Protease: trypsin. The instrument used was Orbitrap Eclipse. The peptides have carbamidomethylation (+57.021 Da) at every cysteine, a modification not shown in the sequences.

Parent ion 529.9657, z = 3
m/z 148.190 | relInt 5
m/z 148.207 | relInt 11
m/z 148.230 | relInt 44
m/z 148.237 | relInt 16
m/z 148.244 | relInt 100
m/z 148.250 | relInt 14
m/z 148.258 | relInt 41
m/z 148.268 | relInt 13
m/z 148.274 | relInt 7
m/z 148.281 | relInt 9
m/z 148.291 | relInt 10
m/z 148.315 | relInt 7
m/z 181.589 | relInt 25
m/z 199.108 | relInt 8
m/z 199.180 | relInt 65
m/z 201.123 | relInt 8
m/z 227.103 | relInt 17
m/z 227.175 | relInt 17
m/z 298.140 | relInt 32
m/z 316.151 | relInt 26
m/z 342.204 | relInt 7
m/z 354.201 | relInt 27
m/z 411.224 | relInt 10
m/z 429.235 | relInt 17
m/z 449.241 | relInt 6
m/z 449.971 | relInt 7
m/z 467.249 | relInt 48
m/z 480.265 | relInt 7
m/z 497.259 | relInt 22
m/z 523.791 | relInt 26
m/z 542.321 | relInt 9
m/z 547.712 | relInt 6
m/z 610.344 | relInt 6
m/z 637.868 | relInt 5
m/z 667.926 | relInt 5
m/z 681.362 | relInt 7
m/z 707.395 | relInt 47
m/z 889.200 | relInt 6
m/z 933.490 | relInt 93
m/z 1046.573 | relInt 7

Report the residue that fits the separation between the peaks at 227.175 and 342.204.
They sit 115.029 apart, and that matches aspartate (D) (residue mass 115.027).

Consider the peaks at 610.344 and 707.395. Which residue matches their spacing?
For a gap of 97.051, the match is proline (P), with residue mass 97.053.

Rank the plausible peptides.
LIDSIIPEPLGGAHR
Estimated confidence: secure

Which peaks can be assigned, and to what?
int PE-CO at 199.108, a_2 at 199.180, int SI at 201.123, int PE at 227.103, b_2 at 227.175, int IDS-H2O at 298.140, int IDS at 316.151, b_3 at 342.204, y_7++ at 354.201, b_4-H2O at 411.224, b_4 at 429.235, y_9++ at 467.249, y_5 at 497.259, y_10++ at 523.791, b_5 at 542.321, y_6 at 610.344, y_13++ at 681.362, y_7 at 707.395, y_9 at 933.490, y_10 at 1046.573

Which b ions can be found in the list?
b2, b3, b4 and b5.

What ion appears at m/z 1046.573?
m/z 1046.573: y_10, the last 10 residues (IPEPLGGAHR), charge 1+.

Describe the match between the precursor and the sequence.
Using the theoretical m/z of 529.9666, one obtains an error of -1.7 ppm.

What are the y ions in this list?
y5, y6, y7, y9, y10 and y13.